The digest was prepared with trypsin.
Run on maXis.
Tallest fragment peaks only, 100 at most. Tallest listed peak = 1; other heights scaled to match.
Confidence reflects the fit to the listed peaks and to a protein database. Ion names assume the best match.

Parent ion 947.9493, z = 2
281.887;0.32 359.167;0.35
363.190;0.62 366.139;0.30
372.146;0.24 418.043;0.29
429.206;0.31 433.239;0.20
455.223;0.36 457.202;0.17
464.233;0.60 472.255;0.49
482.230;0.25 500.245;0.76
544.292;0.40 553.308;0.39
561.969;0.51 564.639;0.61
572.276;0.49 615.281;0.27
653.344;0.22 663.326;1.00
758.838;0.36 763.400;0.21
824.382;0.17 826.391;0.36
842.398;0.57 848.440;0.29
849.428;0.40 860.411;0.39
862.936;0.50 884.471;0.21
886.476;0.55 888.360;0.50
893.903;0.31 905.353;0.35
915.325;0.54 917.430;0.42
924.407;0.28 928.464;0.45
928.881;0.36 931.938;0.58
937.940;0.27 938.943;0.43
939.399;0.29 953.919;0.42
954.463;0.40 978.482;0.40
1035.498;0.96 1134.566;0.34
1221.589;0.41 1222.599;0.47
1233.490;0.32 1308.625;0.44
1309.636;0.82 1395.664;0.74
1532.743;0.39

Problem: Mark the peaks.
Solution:
y3+: 363.19
b5+: 429.21
y4+: 464.23
b6-H2O+: 482.23
b6+: 500.25
y6+: 663.33
y17-H2O++: 824.38
b10-H2O+: 842.40
y8+: 849.43
b10+: 860.41
b11+: 917.43
precursor-H2O++: 938.94
y9+: 978.48
y10+: 1035.50
y11+: 1134.57
y12+: 1221.59
y12+ M+1: 1222.60
y13+: 1308.63
y14+: 1395.66
b17+: 1532.74

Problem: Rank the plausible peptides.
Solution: AASAQASSSVGESVAQTSEK - confident

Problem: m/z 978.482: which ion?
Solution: Peak m/z 978.482 -> y9+: the last 9 residues (ESVAQTSEK), charge 1+.

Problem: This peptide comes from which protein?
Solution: Fe-S cluster assembly factor HCF101, chloroplastic (HCF101, Q6STH5), residues 62 to 81.

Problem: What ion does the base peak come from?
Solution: Ion: y6+. m/z: 663.326. Corresponds to the last 6 residues (AQTSEK), charge 1+.

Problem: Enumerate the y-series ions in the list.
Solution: y3, y4, y6, y8, y9, y10, y11, y12, y13 and y14.